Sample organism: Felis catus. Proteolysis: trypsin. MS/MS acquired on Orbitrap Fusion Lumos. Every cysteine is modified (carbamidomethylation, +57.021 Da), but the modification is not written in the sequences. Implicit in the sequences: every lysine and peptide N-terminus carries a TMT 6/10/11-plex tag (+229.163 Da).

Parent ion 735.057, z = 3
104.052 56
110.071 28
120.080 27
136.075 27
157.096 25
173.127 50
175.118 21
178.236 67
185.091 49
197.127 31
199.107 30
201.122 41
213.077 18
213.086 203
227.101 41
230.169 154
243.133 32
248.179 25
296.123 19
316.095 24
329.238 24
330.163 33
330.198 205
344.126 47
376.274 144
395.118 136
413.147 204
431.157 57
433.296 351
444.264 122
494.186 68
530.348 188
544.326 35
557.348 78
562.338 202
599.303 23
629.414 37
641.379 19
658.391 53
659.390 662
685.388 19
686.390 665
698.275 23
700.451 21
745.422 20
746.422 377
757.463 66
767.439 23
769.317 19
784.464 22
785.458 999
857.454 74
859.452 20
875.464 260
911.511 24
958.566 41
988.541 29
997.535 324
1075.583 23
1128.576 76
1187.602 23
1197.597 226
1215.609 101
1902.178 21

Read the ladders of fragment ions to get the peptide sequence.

The neutral mass of the precursor (m/z 735.057, 3+) is 2202.149 Da.

y ladder as read from the C-terminus, with water plus a proton (19.018) as the base:
y1 376.274: +357.256 = K(+229.16)
y2 433.296: +57.022 = G
y3 562.338: +129.042 = E
y4 659.390: +97.052 = P
y5 746.422: +87.032 = S
y6 875.464: +129.042 = E
y7 988.541: +113.077 = L/I
y8 1075.583: +87.042 = S
Gap between the last y ion and the whole peptide (MH+): 1127.57 = an open gap

Take a proton (1.007) as the start and read the b series from the N-terminus:
b1 329.238: +328.231 = V with the terminal +229.16
b2 444.264: +115.026 = D
b3 557.348: +113.084 = L/I
b4 686.390: +129.042 = E
b5 785.458: +99.068 = V
b7 997.535: +212.077 = a gap, perhaps D + P
b8 1128.576: +131.041 = M
b9 1215.609: +87.033 = S

Reading, N- to C-terminus: VDLEV{212.077}MSLESPEGK (unresolved stretches are given as masses). I and L are not distinguished.

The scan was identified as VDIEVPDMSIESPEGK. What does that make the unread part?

The gap of 212.077 is PD, calculated 212.080.
Its calculated mass is 2202.150 Da, and the precursor gives 2202.149.

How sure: 99%
Ions assigned:
  376.27 y1+
  433.30 y2+
  562.34 y3+
  659.39 y4+
  330.20 y4++
  746.42 y5+
  875.46 y6+
  988.54 y7+
  1075.58 y8+
  329.24 b1+
  444.26 b2+
  557.35 b3+
  686.39 b4+
  785.46 b5+
  997.54 b7+
  1128.58 b8+
  1215.61 b9+
  544.33 y3-H2O+
  641.38 y4-H2O+
  857.45 y6-H2O+
  1197.60 b9-H2O+
  658.39 a4+
  757.46 a5+
  157.10 internal-SP-CO
  173.13 internal-SI-CO
  185.09 internal-SP
  197.13 internal-VP
  199.11 internal-PE-CO
  201.12 internal-SI
  213.09 internal-PD
  227.10 internal-PE
  243.13 internal-IE
  330.16 internal-SIE
  344.13 internal-PDM
  431.16 internal-PDMS
  104.05 imm. M
  230.17 whole tag